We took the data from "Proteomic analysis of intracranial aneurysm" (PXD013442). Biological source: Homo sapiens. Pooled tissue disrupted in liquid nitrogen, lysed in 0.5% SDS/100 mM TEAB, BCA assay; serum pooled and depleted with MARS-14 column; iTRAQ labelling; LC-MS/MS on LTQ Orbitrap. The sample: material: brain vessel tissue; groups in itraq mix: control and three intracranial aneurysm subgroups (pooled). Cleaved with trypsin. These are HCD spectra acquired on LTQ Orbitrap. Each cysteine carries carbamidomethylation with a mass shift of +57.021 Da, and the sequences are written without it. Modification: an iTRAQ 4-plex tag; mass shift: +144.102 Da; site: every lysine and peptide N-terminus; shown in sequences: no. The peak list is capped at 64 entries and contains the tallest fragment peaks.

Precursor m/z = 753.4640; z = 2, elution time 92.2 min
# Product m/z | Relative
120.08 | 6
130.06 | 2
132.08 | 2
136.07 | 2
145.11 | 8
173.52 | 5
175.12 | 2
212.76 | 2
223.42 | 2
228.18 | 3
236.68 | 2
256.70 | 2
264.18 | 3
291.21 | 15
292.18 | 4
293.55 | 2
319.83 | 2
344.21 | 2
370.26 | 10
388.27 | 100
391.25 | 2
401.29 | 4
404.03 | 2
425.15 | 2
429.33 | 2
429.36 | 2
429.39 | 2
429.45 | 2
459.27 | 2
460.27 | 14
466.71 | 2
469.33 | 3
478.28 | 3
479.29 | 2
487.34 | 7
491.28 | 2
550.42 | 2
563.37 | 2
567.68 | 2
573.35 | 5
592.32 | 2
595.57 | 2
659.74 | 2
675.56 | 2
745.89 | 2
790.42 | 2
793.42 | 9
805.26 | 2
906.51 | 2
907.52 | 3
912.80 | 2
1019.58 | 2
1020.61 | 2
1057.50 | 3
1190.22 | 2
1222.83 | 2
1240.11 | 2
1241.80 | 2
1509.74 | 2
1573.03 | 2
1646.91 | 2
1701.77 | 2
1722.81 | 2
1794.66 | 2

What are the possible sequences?
FVSISDLLVPK (0.99)

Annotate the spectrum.
120.08 [imm F]; 145.11 [cleaved tag]; 264.18 [a1]; 291.21 [y1]; 292.18 [b1]; 370.26 [y2-18]; 388.27 [y2]; 391.25 [b2]; 460.27 [b3-18]; 469.33 [y3-18]; 478.28 [b3]; 487.34 [y3]; 573.35 [b4-18]; 793.42 [b6]; 906.51 [b7]; 907.52 [b7 M+1]; 1019.58 [b8]

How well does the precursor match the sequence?
We calculate m/z 753.4627, so the error is +1.7 ppm.

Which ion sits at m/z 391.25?
The peak at m/z 391.25 is the ion b2, which here means the first 2 residues (FV), charge 1+.

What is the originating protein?
Rab GDP dissociation inhibitor beta (GDI2, P50395), residues 380 to 390.